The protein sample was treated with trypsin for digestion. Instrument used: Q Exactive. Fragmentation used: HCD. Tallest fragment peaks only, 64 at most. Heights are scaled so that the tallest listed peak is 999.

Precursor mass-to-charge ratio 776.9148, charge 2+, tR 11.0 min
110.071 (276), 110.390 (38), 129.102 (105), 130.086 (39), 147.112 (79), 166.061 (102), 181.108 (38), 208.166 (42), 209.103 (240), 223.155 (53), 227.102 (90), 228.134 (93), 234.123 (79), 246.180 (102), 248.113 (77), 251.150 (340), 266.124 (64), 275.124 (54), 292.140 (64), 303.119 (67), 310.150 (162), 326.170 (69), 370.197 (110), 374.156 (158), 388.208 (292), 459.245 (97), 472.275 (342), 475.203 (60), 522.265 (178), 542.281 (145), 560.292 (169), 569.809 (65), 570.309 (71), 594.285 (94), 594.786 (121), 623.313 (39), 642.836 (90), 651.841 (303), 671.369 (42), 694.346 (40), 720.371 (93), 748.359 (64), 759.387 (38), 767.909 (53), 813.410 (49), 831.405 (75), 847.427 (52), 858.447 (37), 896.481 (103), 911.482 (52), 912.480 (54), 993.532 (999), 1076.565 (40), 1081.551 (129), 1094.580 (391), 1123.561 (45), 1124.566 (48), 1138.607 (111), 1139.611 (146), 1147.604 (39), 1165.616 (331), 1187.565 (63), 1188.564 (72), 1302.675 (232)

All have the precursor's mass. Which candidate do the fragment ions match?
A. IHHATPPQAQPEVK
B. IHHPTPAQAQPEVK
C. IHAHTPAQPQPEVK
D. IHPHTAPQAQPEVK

A, namely IHHATPPQAQPEVK. Matched b and y ions by option: 16 for A, 11 for B, 13 for C and 10 for D.

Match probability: 99%
Peak labels: imm. H 110.071, y1-H2O 129.102, y1-NH3 130.086, y1 147.112, int(HA-CO) 181.108, int(HA) 209.103, a2 223.155, int(PE) 227.102, y2 246.180, b2 251.150, int(HH) 275.124, int(HAT-H2O) 292.140, int(HAT) 310.150, int(PEV) 326.170, b3-H2O 370.197, b3 388.208, b4 459.245, y4 472.275, int(PPQAQ) 522.265, b5-H2O 542.281, b5 560.292, y12-H2O^2 642.836, y12^2 651.841, y6 671.369, y13^2 720.371, precursor-H2O^2 767.909, y8 896.481, y9 993.532, y10-H2O 1076.565, b10 1081.551, y10 1094.580, y11-H2O 1147.604, y11 1165.616, y12 1302.675